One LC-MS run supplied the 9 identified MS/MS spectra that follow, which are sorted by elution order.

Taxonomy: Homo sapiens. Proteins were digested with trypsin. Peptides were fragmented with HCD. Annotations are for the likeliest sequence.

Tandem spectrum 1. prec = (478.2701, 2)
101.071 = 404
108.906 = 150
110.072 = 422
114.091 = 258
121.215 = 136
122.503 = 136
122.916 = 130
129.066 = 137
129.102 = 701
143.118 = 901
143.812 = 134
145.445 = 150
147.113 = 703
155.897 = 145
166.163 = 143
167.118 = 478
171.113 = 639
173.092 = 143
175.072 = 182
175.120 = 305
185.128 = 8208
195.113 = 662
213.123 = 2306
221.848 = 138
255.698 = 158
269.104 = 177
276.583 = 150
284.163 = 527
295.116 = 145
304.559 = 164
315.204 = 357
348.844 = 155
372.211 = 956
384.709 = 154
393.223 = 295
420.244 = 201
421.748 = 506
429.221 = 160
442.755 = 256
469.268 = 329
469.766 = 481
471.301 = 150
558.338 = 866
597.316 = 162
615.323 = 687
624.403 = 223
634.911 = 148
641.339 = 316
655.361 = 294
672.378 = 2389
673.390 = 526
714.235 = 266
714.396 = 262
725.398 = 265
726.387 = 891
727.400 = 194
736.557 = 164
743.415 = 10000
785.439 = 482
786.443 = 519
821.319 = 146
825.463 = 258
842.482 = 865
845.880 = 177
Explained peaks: [(743.415, "y7+"), (185.128, "a2+"), (672.378, "y6+"), (213.123, "b2+"), (372.211, "y7++"), (143.118, "internal-VA-CO"), (726.387, "y7-NH3+"), (558.338, "y5+"), (842.482, "y8+"), (147.113, "y1+"), (129.102, "y1-H2O+"), (195.113, "b2-H2O+"), (171.113, "internal-VA"), (284.163, "b3+"), (421.748, "y8++"), (315.204, "y3+"), (469.268, "parent-H2O++"), (641.339, "b6+"), (655.361, "y6-NH3+"), (725.398, "y7-H2O+"), (825.463, "y8-NH3+"), (429.221, "internal-ANSR"), (471.301, "y4+")]
ID: (+42.01)-AVANSRPAK (prob. 99%)
Monoisotopic mass: 954.5247 Da
Bond coverage: 7 of 8
Taxon: Homo sapiens
Order not shown by the fragments: P7-A8

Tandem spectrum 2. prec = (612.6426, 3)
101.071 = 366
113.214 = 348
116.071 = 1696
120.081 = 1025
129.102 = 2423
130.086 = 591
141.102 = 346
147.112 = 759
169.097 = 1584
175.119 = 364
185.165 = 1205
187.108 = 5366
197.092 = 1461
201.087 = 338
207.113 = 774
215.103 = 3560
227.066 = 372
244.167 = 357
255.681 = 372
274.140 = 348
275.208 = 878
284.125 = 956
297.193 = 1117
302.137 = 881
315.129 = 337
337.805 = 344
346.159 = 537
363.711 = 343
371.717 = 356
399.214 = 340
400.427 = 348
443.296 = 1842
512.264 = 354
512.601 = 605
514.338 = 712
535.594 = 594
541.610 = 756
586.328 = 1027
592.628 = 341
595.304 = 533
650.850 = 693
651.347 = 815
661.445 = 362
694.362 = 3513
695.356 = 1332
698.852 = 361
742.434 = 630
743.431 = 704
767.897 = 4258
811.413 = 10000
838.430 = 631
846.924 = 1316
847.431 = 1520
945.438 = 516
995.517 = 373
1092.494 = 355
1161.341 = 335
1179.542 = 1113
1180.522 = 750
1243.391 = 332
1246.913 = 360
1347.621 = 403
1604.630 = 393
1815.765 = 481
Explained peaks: [(811.413, "y15++"), (187.108, "a2+"), (767.897, "y14++"), (215.103, "b2+"), (694.362, "y13++"), (129.102, "y1-H2O+"), (443.296, "y4+"), (116.071, "a1+"), (169.097, "internal-AP"), (847.431, "y16++ M+1"), (197.092, "b2-H2O+"), (846.924, "y16++"), (297.193, "internal-PAK"), (586.328, "y11++"), (120.081, "Imm-F"), (284.125, "b3-H2O+"), (302.137, "b3+"), (275.208, "y2+"), (651.347, "y12++ M+1"), (147.112, "y1+"), (514.338, "y5+"), (650.850, "y12++"), (838.430, "y16-NH3++"), (742.434, "y7+"), (512.601, "y14+++ M+1"), (130.086, "y1-NH3+"), (512.264, "y14+++"), (274.140, "a3+"), (141.102, "internal-AP-CO")]
ID: (+42.01)-TASFSESRADEVAPAKK (prob. 99%)
Monoisotopic mass: 1834.9061 Da
Bond coverage: 11 of 16
Taxon: Homo sapiens
Order not shown by the fragments: S7-D10, E11-V12, P14-A15

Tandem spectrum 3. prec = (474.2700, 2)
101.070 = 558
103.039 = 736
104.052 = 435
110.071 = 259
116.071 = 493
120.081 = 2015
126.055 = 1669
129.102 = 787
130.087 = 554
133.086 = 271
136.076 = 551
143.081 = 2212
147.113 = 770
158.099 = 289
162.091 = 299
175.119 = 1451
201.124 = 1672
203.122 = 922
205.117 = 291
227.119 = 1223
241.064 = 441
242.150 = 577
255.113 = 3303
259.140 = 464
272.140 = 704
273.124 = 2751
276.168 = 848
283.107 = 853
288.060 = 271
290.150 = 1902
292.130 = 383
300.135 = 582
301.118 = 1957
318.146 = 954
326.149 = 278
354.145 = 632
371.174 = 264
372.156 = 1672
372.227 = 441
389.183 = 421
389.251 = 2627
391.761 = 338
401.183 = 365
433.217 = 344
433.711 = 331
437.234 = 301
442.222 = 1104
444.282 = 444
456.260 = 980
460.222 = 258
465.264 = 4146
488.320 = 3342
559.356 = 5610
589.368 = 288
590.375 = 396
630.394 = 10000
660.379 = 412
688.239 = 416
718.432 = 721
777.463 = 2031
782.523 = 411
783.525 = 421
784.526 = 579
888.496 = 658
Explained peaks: [(630.394, "y6+"), (559.356, "y5+"), (465.264, "parent-H2O++"), (488.320, "y4+"), (389.251, "y3+"), (143.081, "a1+"), (777.463, "y7+"), (120.081, "Imm-F"), (301.118, "b2-NH3+"), (290.150, "a2+"), (372.156, "b3-NH3+"), (175.119, "y1+"), (318.146, "b2+"), (276.168, "y2+"), (300.135, "b2-H2O+"), (242.150, "internal-AAV"), (101.070, "Imm-Q"), (259.140, "y2-NH3+"), (372.227, "y3-NH3+"), (389.183, "b3+"), (371.174, "b3-H2O+"), (460.222, "b4+")]
ID: (+42.01)-QFAAVLTR (prob. 99%)
Monoisotopic mass: 946.5236 Da
Bond coverage: 7 of 7
Taxon: Homo sapiens
Order not shown by the fragments: none

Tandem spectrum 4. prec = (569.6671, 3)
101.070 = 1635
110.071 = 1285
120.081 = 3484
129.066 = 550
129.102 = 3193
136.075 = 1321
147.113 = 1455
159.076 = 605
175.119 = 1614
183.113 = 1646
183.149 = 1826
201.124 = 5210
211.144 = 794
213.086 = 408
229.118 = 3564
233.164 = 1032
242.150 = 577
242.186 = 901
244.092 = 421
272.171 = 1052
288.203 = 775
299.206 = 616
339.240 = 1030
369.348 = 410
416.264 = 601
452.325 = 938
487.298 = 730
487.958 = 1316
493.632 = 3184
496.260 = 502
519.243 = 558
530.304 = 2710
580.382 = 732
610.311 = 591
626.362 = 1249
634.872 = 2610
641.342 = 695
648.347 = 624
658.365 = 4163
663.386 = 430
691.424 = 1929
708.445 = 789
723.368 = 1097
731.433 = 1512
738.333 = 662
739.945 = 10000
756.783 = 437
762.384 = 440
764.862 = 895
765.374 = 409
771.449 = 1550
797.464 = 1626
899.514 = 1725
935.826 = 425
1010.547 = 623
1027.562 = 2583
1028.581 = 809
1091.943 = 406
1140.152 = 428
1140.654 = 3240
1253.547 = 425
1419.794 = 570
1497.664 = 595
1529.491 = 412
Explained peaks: [(739.945, "y12++"), (201.124, "a2+"), (658.365, "y5+"), (229.118, "b2+"), (1140.654, "y9+"), (493.632, "y12+++"), (530.304, "y4+"), (634.872, "y10++"), (1027.562, "y8+"), (691.424, "y11++"), (183.149, "internal-PL-CO"), (899.514, "y7+"), (101.070, "Imm-Q"), (797.464, "y13++"), (175.119, "y1+"), (771.449, "y6+"), (731.433, "y12-NH3++"), (626.362, "y10-NH3++"), (339.240, "internal-PLK"), (452.325, "internal-PLKL"), (242.186, "internal-LK"), (211.144, "internal-PL"), (708.445, "internal-PLKLQQ"), (288.203, "y2+"), (580.382, "internal-PLKLQ"), (641.342, "y5-NH3+"), (1010.547, "y8-NH3+"), (416.264, "y3+"), (242.150, "internal-LQ"), (1419.794, "b12+"), (213.086, "internal-DP")]
ID: LDPLKLQQLQNQIR (prob. 99%)
Monoisotopic mass: 1705.9839 Da
Bond coverage: 13 of 13
Taxon: Homo sapiens
Order not shown by the fragments: none

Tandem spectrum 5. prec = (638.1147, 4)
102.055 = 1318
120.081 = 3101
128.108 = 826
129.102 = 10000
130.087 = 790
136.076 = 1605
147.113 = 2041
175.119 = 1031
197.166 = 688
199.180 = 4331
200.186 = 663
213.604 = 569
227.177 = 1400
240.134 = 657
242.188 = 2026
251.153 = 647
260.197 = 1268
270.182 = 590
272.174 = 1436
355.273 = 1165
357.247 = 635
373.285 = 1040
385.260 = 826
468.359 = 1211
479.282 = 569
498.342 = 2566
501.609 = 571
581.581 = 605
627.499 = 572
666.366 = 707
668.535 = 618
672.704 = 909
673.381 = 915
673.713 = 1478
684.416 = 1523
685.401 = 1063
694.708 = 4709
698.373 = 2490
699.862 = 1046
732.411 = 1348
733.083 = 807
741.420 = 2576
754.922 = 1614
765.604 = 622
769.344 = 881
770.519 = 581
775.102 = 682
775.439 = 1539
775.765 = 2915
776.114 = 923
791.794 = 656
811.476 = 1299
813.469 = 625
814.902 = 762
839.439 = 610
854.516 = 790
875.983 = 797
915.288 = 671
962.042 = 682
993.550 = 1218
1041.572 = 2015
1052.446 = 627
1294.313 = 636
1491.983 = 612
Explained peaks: [(694.708, "y18+++"), (199.180, "a2+"), (120.081, "Imm-F"), (741.420, "y7+"), (498.342, "y4+"), (698.373, "y12++"), (242.188, "internal-LK"), (1041.572, "y18++"), (754.922, "y13++"), (775.439, "y20+++ M+1"), (684.416, "y6+"), (272.174, "y2+"), (227.177, "b2+"), (732.411, "y19+++"), (102.055, "Imm-E"), (811.476, "y14++"), (468.359, "b4+"), (355.273, "b3+"), (175.119, "y1+"), (385.260, "y3+"), (875.983, "y15++"), (854.516, "y8+"), (775.102, "y20+++"), (962.042, "b17++"), (251.153, "internal-LH"), (581.581, "y20++++")]
ID: ILKLPSFELLHKEM(+15.99)LGGEIIPR (prob. 99%)
Monoisotopic mass: 2548.4451 Da
Bond coverage: 15 of 21
Taxon: Homo sapiens
Order not shown by the fragments: P5-F7, H11-M14

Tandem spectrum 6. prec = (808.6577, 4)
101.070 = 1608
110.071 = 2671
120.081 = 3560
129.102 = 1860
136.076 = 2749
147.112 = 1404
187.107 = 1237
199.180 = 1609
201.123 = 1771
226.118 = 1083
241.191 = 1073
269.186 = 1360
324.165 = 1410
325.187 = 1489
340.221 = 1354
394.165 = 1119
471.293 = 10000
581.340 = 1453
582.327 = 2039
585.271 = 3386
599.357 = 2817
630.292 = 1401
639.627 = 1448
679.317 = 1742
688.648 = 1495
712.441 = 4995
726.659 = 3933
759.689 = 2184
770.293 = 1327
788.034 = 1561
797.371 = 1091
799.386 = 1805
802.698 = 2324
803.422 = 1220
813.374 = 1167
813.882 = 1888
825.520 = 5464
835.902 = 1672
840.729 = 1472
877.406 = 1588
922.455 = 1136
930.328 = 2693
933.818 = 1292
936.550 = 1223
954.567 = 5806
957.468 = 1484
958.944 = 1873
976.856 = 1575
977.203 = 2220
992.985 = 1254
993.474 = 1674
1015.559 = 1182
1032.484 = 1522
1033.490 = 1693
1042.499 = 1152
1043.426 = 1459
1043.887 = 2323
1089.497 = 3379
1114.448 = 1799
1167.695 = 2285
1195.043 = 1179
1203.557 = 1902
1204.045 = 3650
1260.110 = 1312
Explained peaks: [(471.293, "y5+"), (954.567, "y9+"), (825.520, "y8+"), (712.441, "y7+"), (726.659, "b18+++"), (120.081, "Imm-F"), (585.271, "b15+++"), (1089.497, "b18++"), (599.357, "y6+"), (136.076, "Imm-Y"), (930.328, "b8+"), (110.071, "Imm-H"), (802.698, "b20+++"), (1167.695, "y11+"), (759.689, "b19+++"), (582.327, "y6-NH3+"), (1203.557, "b20++"), (813.882, "b14++ M+1"), (958.944, "b16++"), (129.102, "y1-H2O+"), (1114.448, "b10+"), (101.070, "Imm-Q"), (877.406, "b15++"), (1032.484, "b17++"), (688.648, "b17+++"), (325.187, "internal-PGAV"), (1043.426, "b9+"), (639.627, "b16+++"), (324.165, "b3+"), (147.112, "y1+"), (770.293, "b7+"), (1260.110, "b21++"), (187.107, "b2+"), (936.550, "y9-H2O+"), (803.422, "y14++"), (1195.043, "b20-NH3++"), (813.374, "b14++"), (226.118, "internal-QP")]
ID: VSHSEDDC(+57.02)LAFKVHQYFNVELIQPGAVK isolated at M+1 (prob. 90%)
Monoisotopic mass: 3229.5866 Da
Bond coverage: 17 of 27
Taxon: Homo sapiens
Order not shown by the fragments: V1-S2, S4-D7, F11-H14, P24-V27

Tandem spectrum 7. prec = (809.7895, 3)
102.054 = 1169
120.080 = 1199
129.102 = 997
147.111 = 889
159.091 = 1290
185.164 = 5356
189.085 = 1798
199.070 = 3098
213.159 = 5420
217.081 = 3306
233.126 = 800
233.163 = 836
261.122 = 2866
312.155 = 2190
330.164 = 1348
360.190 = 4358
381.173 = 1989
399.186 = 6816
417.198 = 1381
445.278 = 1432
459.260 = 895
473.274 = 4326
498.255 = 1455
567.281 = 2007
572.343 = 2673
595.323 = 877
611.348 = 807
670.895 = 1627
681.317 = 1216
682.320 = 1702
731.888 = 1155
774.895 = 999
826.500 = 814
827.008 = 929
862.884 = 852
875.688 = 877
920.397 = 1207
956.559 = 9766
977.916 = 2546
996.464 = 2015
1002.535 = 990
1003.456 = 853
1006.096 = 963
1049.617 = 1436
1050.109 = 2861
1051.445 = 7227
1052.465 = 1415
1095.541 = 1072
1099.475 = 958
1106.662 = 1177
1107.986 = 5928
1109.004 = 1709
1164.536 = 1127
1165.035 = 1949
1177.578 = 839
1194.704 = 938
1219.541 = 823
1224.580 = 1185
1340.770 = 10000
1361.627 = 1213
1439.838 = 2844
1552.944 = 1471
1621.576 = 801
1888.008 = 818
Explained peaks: [(1340.770, "y12+"), (956.559, "y17++"), (399.186, "b4-H2O+"), (360.190, "internal-VPY"), (473.274, "internal-PYVI"), (217.081, "b2+"), (199.070, "b2-H2O+"), (1439.838, "y13+"), (572.343, "internal-PYVIV"), (312.155, "b3-H2O+"), (189.085, "a2+"), (670.895, "y12++"), (1552.944, "y14+"), (498.255, "b5-H2O+"), (1049.617, "y19++"), (417.198, "b4+"), (330.164, "b3+"), (102.054, "a1+"), (129.102, "y1-H2O+"), (1002.535, "y9+"), (1006.096, "y18++"), (827.008, "y15++ M+1"), (459.260, "internal-VPYV"), (147.111, "y1+"), (826.500, "y15++")]
ID: (+42.01)-SSLSVPYVIVPLKTGLQEVEVK (prob. 90%)
Monoisotopic mass: 2426.3672 Da
Bond coverage: 10 of 21
Taxon: Homo sapiens
Order not shown by the fragments: S1-S2, P6-Y7, P11-K13, T14-V21

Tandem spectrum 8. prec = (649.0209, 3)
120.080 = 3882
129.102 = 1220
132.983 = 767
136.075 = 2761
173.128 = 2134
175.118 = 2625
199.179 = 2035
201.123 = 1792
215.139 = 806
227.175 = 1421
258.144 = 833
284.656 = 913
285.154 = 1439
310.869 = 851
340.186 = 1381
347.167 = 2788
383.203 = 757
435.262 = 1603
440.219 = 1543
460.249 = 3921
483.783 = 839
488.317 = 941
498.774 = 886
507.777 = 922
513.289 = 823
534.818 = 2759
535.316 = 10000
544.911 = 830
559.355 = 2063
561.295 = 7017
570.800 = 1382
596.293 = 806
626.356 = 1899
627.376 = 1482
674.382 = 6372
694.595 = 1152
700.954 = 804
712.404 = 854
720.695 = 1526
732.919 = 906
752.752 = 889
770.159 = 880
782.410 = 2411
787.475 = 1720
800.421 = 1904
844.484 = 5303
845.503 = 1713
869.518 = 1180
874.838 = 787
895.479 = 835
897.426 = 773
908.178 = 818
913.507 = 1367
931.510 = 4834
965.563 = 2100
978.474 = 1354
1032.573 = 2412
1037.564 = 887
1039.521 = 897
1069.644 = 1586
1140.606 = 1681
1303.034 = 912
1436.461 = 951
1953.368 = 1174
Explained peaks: [(561.295, "y5+"), (674.382, "y6+"), (844.484, "y8+"), (931.510, "y9+"), (460.249, "y4+"), (347.167, "y3+"), (175.118, "y1+"), (1032.573, "y10+"), (782.410, "b8-H2O+"), (173.128, "internal-SL-CO"), (199.179, "internal-LL-CO"), (800.421, "b8+"), (626.356, "b6+"), (201.123, "internal-SL"), (787.475, "y7+"), (1140.606, "b12-H2O+"), (227.175, "internal-LL"), (570.800, "b12-H2O++"), (913.507, "b9+"), (507.777, "b10++"), (498.774, "b10-H2O++"), (895.479, "b9-H2O+"), (258.144, "internal-SGL"), (215.139, "internal-LT")]
ID: (+42.01)-AGKDLVSSLTSGLLTIGDR (prob. 99%)
Monoisotopic mass: 1944.0528 Da
Bond coverage: 11 of 18
Taxon: Homo sapiens
Order not shown by the fragments: A1-V6, G17-D18

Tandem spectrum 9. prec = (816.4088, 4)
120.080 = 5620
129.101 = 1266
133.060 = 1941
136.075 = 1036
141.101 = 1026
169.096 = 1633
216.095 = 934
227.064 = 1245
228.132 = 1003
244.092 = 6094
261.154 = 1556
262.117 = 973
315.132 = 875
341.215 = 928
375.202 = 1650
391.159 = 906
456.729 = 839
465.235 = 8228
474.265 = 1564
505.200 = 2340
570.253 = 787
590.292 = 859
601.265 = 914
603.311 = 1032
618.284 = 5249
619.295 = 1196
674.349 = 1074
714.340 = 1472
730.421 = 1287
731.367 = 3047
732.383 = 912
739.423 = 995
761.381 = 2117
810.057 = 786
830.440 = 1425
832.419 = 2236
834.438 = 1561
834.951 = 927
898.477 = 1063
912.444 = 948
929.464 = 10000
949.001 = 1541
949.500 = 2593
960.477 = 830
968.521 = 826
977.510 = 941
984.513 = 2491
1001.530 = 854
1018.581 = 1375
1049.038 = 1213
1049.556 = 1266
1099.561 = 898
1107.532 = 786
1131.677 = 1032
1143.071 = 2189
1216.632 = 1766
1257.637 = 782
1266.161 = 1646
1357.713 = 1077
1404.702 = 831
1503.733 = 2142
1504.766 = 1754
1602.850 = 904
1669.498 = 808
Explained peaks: [(929.464, "y9+"), (465.235, "y9++"), (244.092, "b2+"), (120.080, "Imm-F"), (618.284, "b5+"), (731.367, "b6+"), (949.500, "y17++ M+1"), (984.513, "y18++"), (505.200, "b4+"), (832.419, "y8+"), (1143.071, "y21++"), (761.381, "y7+"), (1216.632, "y22++"), (375.202, "internal-FNL"), (1266.161, "y23++"), (169.096, "internal-PA"), (474.265, "y4+"), (834.438, "y15++"), (261.154, "y2+"), (949.001, "y17++"), (714.340, "b6-NH3+"), (830.440, "b7+"), (129.101, "y1-H2O+"), (1049.556, "y28+++"), (227.064, "b2-NH3+"), (1049.038, "y19++"), (674.349, "y6+"), (898.477, "y16++"), (603.311, "y5+"), (141.101, "internal-PA-CO"), (228.132, "internal-NL"), (262.117, "internal-FN"), (912.444, "y9-NH3+"), (977.510, "b8+"), (216.095, "a2+"), (341.215, "internal-NLI"), (601.265, "b5-NH3+"), (391.159, "b3+"), (1099.561, "y20++"), (315.132, "internal-AEN"), (590.292, "a5+"), (456.729, "y9-NH3++"), (960.477, "b8-NH3+"), (570.253, "internal-PASAEN"), (1257.637, "y23-NH3++")]
ID: DQFNLIVFSTEATQWRPSLVPASAENVNK isolated at M+1 (prob. 90%)
Monoisotopic mass: 3260.6466 Da
Bond coverage: 21 of 28
Taxon: Homo sapiens
Order not shown by the fragments: W15-V20, N26-V27, N28-K29